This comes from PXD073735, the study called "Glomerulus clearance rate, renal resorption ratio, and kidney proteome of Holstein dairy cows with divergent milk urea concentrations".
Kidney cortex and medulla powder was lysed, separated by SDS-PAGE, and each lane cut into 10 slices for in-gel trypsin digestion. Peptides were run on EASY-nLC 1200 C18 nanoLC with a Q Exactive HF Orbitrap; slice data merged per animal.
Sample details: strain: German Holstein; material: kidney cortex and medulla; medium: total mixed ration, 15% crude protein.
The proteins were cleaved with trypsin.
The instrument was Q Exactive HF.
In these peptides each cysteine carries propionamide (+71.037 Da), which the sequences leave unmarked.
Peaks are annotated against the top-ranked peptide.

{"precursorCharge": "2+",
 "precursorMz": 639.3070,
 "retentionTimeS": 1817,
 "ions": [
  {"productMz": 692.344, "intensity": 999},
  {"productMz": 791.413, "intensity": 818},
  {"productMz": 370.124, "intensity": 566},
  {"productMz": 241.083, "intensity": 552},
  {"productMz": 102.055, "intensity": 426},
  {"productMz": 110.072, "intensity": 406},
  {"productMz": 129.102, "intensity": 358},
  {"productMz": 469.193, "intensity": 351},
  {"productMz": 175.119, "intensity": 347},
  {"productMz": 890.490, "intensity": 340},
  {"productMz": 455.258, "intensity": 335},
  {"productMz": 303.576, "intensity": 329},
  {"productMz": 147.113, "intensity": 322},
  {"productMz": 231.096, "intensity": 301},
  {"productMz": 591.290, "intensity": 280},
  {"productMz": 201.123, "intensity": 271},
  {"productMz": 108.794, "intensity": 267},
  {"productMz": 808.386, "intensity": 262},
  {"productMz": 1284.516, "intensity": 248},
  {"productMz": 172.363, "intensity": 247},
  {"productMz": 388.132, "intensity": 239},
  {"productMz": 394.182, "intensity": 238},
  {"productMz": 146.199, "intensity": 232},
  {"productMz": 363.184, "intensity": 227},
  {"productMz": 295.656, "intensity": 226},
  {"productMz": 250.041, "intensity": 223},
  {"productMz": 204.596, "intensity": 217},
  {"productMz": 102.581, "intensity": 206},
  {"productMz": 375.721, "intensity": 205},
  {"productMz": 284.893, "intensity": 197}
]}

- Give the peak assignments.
  102.055 = a1; 129.102 = y1-18; 147.113 = y1; 201.123 = int VT; 231.096 = a2; 241.083 = b2-18; 363.184 = y3; 370.124 = b3-18; 388.132 = b3; 469.193 = b4-18; 591.290 = y5; 692.344 = y6; 791.413 = y7; 890.490 = y8

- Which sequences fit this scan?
  EEEVVTEVSEK 99%

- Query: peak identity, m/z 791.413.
  The signal at m/z 791.413 is annotated y7: the last 7 residues (VTEVSEK), charge 1+.

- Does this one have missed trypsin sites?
  Missed sites: 0.

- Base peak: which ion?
  The m/z 692.344 peak is y6, meaning the last 6 residues (TEVSEK), charge 1+.